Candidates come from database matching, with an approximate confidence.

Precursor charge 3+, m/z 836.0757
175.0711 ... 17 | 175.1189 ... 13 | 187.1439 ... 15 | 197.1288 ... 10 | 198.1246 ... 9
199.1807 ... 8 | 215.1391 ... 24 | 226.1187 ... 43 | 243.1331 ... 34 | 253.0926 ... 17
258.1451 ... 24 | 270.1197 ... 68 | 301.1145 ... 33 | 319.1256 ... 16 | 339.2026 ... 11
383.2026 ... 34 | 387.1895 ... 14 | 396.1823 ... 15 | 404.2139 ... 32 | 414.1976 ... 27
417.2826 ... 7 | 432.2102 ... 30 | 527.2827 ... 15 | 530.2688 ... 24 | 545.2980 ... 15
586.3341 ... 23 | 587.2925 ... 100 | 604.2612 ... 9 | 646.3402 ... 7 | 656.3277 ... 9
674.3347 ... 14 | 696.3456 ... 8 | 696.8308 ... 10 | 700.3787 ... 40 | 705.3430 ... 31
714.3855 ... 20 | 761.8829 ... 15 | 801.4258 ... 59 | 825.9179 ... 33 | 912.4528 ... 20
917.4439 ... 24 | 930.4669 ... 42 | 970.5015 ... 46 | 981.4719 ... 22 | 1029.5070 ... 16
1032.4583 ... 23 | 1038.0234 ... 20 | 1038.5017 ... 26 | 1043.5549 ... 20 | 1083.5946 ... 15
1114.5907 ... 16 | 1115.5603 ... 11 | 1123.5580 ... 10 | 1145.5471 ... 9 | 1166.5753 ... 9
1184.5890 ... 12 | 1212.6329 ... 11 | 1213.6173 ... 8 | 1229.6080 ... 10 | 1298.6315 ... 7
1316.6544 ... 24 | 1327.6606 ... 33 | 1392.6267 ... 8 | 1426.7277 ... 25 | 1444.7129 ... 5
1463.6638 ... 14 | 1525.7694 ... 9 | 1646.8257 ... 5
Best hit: SSSGLLEWDSKSDALETLGFLNH
Certainty: 99%
Modified residues: none; Molecular formula: C110H168N28O39; Monoisotopic mass: 2505.2023 Da; Precursor error: +1.2 ppm; Matched intensity: 64%; Bonds covered: 17 of 22; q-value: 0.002; Protein: Heterogeneous nuclear ribonucleoprotein L (Hnrnpl, Q8R081); Observed mass: 2505.205 Da
Assignments: 587.2925 -> y5; 270.1197 -> y2; 801.4258 -> y7; 930.4669 -> y8; 700.3787 -> y6; 383.2026 -> y3; 243.1331 -> LE internal; 301.1145 -> b4-H2O; 404.2139 -> a5; 432.2102 -> b5; 414.1976 -> b5-H2O; 1426.7277 -> y13-H2O; 215.1391 -> TL internal; 1316.6544 -> y12; 258.1451 -> SGL internal; 530.2688 -> y4; 981.4719 -> y17++; 1043.5549 -> y9; 912.4528 -> y8-H2O; 253.0926 -> y2-NH3; 175.0711 -> b2; 319.1256 -> b4; 1114.5907 -> y10; 1029.5070 -> y18-NH3++; 545.2980 -> b6; 187.1439 -> TL-CO internal; 527.2827 -> b6-H2O; 1463.6638 -> b14; 387.1895 -> SDAL internal; 674.3347 -> b7; 197.1288 -> TL-H2O internal; 1229.6080 -> y11; 656.3277 -> b7-H2O; 1166.5753 -> y21++; 1392.6267 -> b13; 1298.6315 -> y12-H2O; 646.3402 -> a7; 1646.8257 -> y15

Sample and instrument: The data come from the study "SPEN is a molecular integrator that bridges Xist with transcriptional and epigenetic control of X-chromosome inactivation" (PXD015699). Sample source (organism): Mus musculus. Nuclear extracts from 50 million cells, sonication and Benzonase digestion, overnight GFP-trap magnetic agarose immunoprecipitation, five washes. Sample details: material: nuclear extract; extract: GFP-trap immunoprecipitate. The digestion used trypsin. Spectra from Q Exactive HF-X, fragmentation method HCD.